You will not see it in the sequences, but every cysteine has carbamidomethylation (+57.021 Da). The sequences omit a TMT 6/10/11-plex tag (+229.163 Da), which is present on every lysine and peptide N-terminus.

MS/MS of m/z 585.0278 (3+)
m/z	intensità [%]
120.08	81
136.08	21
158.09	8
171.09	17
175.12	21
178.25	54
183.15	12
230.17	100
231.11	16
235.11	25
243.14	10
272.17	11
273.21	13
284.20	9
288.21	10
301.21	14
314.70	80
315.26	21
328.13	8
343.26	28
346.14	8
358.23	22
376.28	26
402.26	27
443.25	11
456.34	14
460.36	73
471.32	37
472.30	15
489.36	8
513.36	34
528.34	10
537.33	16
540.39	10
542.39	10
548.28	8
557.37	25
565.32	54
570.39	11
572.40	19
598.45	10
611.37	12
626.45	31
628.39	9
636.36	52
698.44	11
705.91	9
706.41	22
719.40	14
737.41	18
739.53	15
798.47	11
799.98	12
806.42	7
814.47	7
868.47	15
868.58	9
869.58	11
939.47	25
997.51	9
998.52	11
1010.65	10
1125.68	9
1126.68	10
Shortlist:
  IIGLLEAADLRSPR: 0.99
Mods: only the fixed ones
Elemental formula: C75[13C]4H138N21[15N]O22
Error: +8.8 ppm
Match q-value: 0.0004
Protein: Septum site-determining protein MinD (Dhaf_4346, B8FUT1)
Taxon: Desulfitobacterium hafniense
Measured neutral mass: 1752.062 Da
Peak identities: 230.17 (whole tag), 314.70 (y5(2+)), 513.36 (b3), 626.45 (b4), 343.26 (b1), 315.26 (a1), 175.12 (y1), 739.53 (b5), 868.47 (y8-NH3), 456.34 (b2), 611.37 (y5-NH3), 272.17 (y2), 443.25 (y8(2+)), 1126.68 (b9 M+1), 598.45 (a4), 1010.65 (b8), 868.58 (b6), 1125.68 (b9), 705.91 (y13(2+)), 997.51 (y9-NH3), 628.39 (y5), 284.20 (int(IGL)), 158.09 (y1-NH3), 814.47 (y7)

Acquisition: The sample derives from Desulfitobacterium hafniense DCB-2. The sample: strain: DCB-2; material: cells; extract: OFF-Gel peptide fraction; fraction: 07. The peptides come from proteins digested with trypsin. The peptide ions were fragmented by HCD; the mass spectrometer was Orbitrap Fusion Lumos.